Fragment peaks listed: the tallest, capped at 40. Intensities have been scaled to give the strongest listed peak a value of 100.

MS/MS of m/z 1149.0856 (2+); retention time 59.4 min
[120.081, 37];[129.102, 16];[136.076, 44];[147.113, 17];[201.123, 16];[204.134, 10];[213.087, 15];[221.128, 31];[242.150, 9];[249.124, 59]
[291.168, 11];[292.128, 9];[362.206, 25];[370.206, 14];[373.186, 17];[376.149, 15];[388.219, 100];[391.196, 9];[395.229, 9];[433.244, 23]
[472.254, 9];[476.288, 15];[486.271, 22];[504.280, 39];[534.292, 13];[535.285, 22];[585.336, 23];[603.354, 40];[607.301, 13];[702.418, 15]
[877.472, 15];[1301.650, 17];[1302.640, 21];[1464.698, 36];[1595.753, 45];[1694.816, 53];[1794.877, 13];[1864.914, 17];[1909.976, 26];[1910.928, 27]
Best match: TFIAAVVMYNFYRWFPSGK 99%
PTMs: none | Molecular formula: C113H157N25O25S | Monoisotopic mass: 2296.1503 Da | Matched intensity: 81% | Bonds covered: 14 of 18 | Protein: Fanconi anemia group M protein (FANCM, Q8IYD8) | Residues: 118-136 | Neutral mass: 2296.157 Da | Order taken from the database: T1-F2, N10-Y12, R13-W14
Peak labels: 388.219 is y4 | 249.124 is b2 | 1694.816 is y13 | 1595.753 is y12 | 136.076 is Imm-Y | 603.354 is b6 | 504.280 is b5 | 120.081 is Imm-F | 1464.698 is y11 | 221.128 is a2 | 1909.976 is b15 | 362.206 is b3 | 585.336 is b6-H2O | 433.244 is b4 | 535.285 is y5 | 486.271 is b5-H2O | 1301.650 is y10 | 1864.914 is y15 | 147.113 is y1 | 129.102 is y1-H2O | 476.288 is a5 | 702.418 is b7 | 877.472 is y7 | 370.206 is y4-H2O | 291.168 is y3 | 204.134 is y2 | 242.150 is int. AAV

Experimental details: Species sampled: Homo sapiens. Protease for the digest: trypsin. How were the ions fragmented? By HCD.